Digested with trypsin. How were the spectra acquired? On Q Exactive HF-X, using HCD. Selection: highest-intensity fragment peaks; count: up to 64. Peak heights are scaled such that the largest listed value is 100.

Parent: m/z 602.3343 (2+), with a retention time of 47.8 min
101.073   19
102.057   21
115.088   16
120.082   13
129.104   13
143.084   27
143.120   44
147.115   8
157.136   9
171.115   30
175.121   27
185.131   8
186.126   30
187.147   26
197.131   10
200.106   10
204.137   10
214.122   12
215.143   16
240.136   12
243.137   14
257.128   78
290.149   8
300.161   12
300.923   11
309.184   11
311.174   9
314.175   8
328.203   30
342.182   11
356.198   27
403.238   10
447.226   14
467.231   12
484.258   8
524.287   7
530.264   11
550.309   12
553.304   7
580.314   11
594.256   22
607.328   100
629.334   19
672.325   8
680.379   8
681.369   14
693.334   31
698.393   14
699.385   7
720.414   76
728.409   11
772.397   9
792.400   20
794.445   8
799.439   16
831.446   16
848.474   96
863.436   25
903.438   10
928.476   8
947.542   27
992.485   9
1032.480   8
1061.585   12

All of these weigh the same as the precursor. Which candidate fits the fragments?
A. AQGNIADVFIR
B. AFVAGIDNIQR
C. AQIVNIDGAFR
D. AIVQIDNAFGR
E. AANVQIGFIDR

Which one? E, AANVQIGFIDR.

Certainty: 99%
Peaks accounted for: y1+ = 175.121, y2+ = 290.149, y3+ = 403.238, y4+ = 550.309, y5+ = 607.328, y6+ = 720.414, y7+ = 848.474, y8+ = 947.542, y9+ = 1061.585, b2+ = 143.084, b3+ = 257.128, b4+ = 356.198, b5+ = 484.258, y7-NH3+ = 831.446, b5-NH3+ = 467.231, b6-NH3+ = 580.314, a2+ = 115.088, a4+ = 328.203, int. IG-CO = 143.120, int. IG = 171.115, int. NV-CO = 186.126, int. NV = 214.122, int. NVQ = 342.182, Q immonium = 101.073, F immonium = 120.082
Probable second peptide in the scan: QKEIAQLEAVVM[Oxidation]NEGK (3+), giving y1+ = 147.115, y2+ = 204.137, y4+ = 447.226, y6+ = 693.334, b6+ = 698.393, y7+ = 792.400, y8+ = 863.436, y9+ = 992.485